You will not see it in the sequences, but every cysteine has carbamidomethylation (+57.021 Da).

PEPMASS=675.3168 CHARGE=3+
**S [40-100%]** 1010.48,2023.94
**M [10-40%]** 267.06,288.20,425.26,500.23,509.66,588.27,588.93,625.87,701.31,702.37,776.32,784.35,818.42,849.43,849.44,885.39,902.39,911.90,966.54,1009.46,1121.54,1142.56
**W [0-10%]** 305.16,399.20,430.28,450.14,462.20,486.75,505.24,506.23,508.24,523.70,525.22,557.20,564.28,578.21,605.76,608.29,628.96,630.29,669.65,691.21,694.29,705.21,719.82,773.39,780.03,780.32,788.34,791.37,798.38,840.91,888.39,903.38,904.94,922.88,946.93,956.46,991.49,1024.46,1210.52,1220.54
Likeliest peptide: NSKQSDNQICFNYHIR (prob. 90%)
PTMs: only the fixed ones; Chemical formula: C85H130N28O28S; Mass error: -2.2 ppm; Share of listed intensity explained: 36%; Cleavages seen: 7 of 15; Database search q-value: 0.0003; Source protein: Mucin-2 (Muc5b, E9Q5I3); Taxon: Mus musculus; Precursor neutral mass: 2022.929 Da; Stretches of unproven order: N1-S2, K3-Q8, N12-Y13, I15-R16
Peak assignments:
2023.94	precursor
1009.46	y7
849.44	y6
902.39	b8
702.37	y5
288.20	y2
425.26	y3
588.27	b10(2+)
608.29	y14(3+)
669.65	precursor-17(3+)
946.93	y15-17(2+)
508.24	b9(2+)
505.24	y7(2+)

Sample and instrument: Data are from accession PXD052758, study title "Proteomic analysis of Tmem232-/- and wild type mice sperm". Source organism: Mus musculus. Digestion enzyme: trypsin. Instrument of acquisition: timsTOF Pro. Peaks come from MaxQuant's processed lists, in which most multiply charged fragments are given as 1+.